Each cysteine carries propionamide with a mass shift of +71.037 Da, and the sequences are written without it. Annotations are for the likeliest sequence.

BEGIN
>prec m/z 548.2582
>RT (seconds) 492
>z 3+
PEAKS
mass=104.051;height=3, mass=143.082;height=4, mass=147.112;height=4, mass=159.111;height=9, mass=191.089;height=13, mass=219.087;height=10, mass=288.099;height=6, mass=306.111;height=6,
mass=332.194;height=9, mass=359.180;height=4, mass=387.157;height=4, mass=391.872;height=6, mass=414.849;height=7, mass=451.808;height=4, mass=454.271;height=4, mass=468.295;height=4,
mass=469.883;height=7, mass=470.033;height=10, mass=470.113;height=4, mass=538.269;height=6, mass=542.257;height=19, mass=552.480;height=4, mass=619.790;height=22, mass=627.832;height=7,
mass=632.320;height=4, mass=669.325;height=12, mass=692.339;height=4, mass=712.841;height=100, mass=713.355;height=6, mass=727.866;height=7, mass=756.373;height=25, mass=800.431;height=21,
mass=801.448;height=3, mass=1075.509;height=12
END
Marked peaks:
ion	m/z
imm(M)	104.05
y(1)+	147.11
b(3)-H2O+	288.10
b(3)+	306.11
y(4)+	332.19
y(11)++	538.27
precursor-H2O+++	542.26
y(12)++	619.79
y(13)++	669.33
y(14)++	712.84
y(9)+	800.43
y(11)+	1075.51
First choice: SMSVYCTPAKGDGGAK
Match confidence: 0.90
Elemental formula: C68H111N19O24S2; Monoisotopic mass: 1641.7491 Da; Mass error: +2.2 ppm; Matched intensity: 58%; Backbone bonds with an ion: 7 of 15; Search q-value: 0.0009; Order not shown by the fragments: S1-M2, C6-T7, P8-D12, G13-A15

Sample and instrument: organism=Dicentrarchus labrax. The study tests how high pressure processing (600 MPa, 25 °C, 5 min) affects the quality and shelf life of European sea bass fillets stored at 2 °C, compared with unprocessed control fillets. Label-free SWATH-MS proteomics was run on pooled myofibrillar and sarcoplasmic protein extracts from control and processed fillets after short-term and long-term storage. The sample: run type: pooled QC. Digestion protease: trypsin. Data were collected on TripleTOF 5600.